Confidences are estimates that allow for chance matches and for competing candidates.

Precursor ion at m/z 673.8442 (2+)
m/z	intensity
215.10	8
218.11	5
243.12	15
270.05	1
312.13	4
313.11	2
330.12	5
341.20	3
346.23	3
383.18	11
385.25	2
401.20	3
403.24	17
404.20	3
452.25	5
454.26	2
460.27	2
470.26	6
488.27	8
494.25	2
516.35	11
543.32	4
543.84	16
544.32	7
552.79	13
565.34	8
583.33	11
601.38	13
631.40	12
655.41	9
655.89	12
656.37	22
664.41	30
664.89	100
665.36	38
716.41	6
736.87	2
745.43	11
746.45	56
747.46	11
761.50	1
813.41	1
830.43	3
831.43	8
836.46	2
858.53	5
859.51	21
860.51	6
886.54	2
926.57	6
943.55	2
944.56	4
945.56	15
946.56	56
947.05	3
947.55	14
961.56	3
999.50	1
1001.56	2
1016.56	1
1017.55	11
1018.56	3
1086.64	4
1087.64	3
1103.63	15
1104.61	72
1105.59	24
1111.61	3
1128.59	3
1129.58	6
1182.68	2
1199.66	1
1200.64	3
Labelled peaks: [(218.11, "y2 +AK"), (346.23, "y3 +Q"), (403.24, "y4 +G"), (516.35, "y5 +L"), (631.40, "y6 +D"), (746.45, "y7 +N(deam)"), (859.51, "y8 +L"), (946.56, "y9 +S"), (1017.55, "y10 +A"), (1104.61, "y11 +S"), (552.79, "y11++"), (243.12, "b2 +LE"), (330.12, "b3 +S"), (401.20, "b4 +A"), (488.27, "b5 +S"), (601.38, "b6 +L"), (716.41, "b7 +N(deam)"), (831.43, "b8 +D"), (944.56, "b9 +L"), (1001.56, "b10 +G"), (1129.58, "b11 +Q"), (1200.64, "b12 +A"), (385.25, "y4-H2O"), (1086.64, "y11-H2O"), (543.84, "y11-H2O++"), (312.13, "b3-H2O"), (383.18, "b4-H2O"), (470.26, "b5-H2O"), (583.33, "b6-H2O"), (813.41, "b8-H2O"), (926.57, "b9-H2O"), (1111.61, "b11-H2O"), (1182.68, "b12-H2O"), (215.10, "a2"), (664.89, "p-H2O++"), (404.20, "y4 iso1"), (747.46, "y7 iso1"), (860.51, "y8 iso1"), (1018.56, "y10 iso1"), (1105.59, "y11 iso1")]
Rank 1: LESASLN(deam)DLGQAK
Match confidence: high, 99%
Modifications: deamidation on N7; Calculated mass: 1345.6725 Da; Explained intensity: 71%; Cleavages seen: 11 of 12; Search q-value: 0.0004; Neutral mass: 1345.674 Da; Order not fixed by the main ion series: L1-E2

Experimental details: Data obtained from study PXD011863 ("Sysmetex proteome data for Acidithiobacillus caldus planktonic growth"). Taxonomy: Acidithiobacillus caldus. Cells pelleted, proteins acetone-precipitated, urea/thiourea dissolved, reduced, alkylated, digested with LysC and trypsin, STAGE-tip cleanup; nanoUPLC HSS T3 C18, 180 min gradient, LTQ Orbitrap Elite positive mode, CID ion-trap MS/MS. Conditions of this sample: material: planktonic cells. Digestion protease: trypsin. Recorded on LTQ Orbitrap Elite. Fragment masses are of low resolution, good to about 0.5 m/z.